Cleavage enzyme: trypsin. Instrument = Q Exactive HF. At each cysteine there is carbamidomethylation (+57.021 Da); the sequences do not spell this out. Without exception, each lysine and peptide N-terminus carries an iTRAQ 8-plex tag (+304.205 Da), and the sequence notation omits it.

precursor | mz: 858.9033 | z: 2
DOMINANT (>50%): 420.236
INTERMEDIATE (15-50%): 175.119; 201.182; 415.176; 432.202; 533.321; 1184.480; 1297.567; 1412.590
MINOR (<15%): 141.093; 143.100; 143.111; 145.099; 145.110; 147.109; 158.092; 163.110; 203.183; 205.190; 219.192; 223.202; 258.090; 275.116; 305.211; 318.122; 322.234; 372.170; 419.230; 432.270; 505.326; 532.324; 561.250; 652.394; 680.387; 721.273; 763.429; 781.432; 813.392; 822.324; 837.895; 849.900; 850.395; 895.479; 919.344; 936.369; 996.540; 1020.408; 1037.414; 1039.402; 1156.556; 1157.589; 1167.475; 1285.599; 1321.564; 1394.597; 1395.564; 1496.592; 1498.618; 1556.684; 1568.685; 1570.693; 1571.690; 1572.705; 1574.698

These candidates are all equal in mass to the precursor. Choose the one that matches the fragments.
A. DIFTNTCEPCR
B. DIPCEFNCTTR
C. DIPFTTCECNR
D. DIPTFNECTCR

A, peptide DIFTNTCEPCR. Totals of matched b and y ions: 17 for A, 5 for B, 5 for C and 5 for D.

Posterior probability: 99%
Interpreted peaks: {"b1+": 420.236, "y3+": 432.202, "y10+": 1297.567, "y9+": 1184.480, "y3-NH3+": 415.176, "b2+": 533.321, "y1+": 175.119, "y8+": 1037.414, "parent-NH3++": 850.395, "b3+": 680.387, "y7+": 936.369, "a2+": 505.326, "parent-H2O++": 849.900, "y6+": 822.324, "b8+": 1285.599, "b5+": 895.479, "internal PC": 258.090, "y2-NH3+": 318.122, "y5+": 721.273, "a3+": 652.394, "y7-NH3+": 919.344, "b4-H2O+": 763.429, "y4+": 561.250, "b7+": 1156.556, "y1-NH3+": 158.092, "b4+": 781.432, "tag ion": 305.211, "b6+": 996.540}